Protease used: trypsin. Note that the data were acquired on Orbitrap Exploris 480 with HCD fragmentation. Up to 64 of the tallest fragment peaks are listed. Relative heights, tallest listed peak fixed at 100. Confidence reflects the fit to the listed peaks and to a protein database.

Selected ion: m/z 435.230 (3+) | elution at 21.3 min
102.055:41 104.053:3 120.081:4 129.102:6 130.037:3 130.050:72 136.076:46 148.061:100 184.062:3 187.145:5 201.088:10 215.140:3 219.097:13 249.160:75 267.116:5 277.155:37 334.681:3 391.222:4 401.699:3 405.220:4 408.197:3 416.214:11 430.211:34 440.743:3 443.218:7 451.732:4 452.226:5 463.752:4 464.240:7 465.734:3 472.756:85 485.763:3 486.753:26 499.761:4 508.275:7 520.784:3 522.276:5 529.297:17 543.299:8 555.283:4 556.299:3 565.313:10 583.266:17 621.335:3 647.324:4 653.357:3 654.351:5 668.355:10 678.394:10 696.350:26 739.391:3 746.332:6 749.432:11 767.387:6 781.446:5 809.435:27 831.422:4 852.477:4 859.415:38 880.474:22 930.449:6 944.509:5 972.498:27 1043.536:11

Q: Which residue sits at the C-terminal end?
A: Glutamate, symbol E.

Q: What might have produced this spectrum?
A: LYMKEHGILAE - secure

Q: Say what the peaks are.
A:
102.06 → immonium E
104.05 → immonium M
130.05 → y1-H2O
136.08 → immonium Y
148.06 → y1
201.09 → y2-H2O
219.10 → y2
249.16 → a2
277.16 → b2
401.70 → b6^2
408.20 → b3
430.21 → b7^2
452.23 → internal-KEHG
486.75 → b8^2
543.30 → b9^2
621.34 → y6-H2O
647.32 → b5-H2O
831.42 → a7
859.42 → b7
944.51 → a8
972.50 → b8